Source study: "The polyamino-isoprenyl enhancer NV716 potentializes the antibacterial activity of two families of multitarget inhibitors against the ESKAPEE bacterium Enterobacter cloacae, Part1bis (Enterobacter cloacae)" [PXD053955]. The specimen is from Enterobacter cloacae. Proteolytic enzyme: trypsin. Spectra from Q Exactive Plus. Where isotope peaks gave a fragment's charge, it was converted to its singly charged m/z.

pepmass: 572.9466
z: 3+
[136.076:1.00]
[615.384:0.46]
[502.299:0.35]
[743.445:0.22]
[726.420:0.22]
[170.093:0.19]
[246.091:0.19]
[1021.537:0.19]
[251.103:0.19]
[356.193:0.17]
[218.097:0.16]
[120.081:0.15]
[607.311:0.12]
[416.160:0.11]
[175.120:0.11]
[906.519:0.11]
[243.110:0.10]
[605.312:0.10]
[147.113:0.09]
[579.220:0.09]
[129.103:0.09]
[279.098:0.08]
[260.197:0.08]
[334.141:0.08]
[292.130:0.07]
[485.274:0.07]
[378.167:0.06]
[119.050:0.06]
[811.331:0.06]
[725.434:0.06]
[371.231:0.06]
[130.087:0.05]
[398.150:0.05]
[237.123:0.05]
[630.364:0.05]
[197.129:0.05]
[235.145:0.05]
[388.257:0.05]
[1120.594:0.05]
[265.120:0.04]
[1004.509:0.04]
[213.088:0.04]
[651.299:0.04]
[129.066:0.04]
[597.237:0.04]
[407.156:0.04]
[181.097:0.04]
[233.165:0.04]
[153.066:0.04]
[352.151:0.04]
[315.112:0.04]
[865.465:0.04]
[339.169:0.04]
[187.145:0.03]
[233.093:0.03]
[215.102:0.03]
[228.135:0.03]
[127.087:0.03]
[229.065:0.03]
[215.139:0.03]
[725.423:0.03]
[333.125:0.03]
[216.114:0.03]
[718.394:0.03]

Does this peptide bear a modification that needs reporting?
No, nothing to report.

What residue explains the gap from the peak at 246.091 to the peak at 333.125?
The residue matching the gap of 87.034 is serine (S), residue mass 87.032.

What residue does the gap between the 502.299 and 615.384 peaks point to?
A difference of 113.085 is observed; it matches leucine or isoleucine (L/I), residue mass 113.084.

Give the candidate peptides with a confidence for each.
NMSTYVDYQINQLK [0.99]

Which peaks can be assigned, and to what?
129.103 (y1-H2O+) | 130.087 (y1-NH3+) | 136.076 (Imm-Y) | 147.113 (y1+) | 215.102 (int(VD)) | 218.097 (a2+) | 228.135 (int(IN)) | 229.065 (b2-NH3+) | 237.123 (int(TY-CO)) | 243.110 (int(NQ)) | 246.091 (b2+) | 251.103 (int(DY-CO)) | 260.197 (y2+) | 265.120 (int(TY)) | 279.098 (int(DY)) | 292.130 (int(YQ)) | 315.112 (b3-H2O+) | 333.125 (b3+) | 334.141 (int(STY-H2O)) | 352.151 (int(STY)) | 356.193 (int(QIN)) | 371.231 (y3-NH3+) | 378.167 (int(YVD)) | 388.257 (y3+) | 407.156 (int(DYQ)) | 416.160 (b4-H2O+) | 485.274 (y4-NH3+) | 502.299 (y4+) | 579.220 (b5-H2O+) | 597.237 (b5+) | 615.384 (y5+) | 726.420 (y6-NH3+) | 743.445 (y6+) | 811.331 (b7+) | 1004.509 (y8-NH3+) | 1021.537 (y8+) | 1120.594 (y9+)

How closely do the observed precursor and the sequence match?
Calc. m/z 572.9469, error -0.5 ppm.

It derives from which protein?
OmpF (A0A0X4DP54), residues 318 to 331; number of other genes with the same peptide: 2.

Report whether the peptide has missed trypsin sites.
No.

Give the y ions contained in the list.
y1, y2, y3, y4, y5, y6, y8 and y9.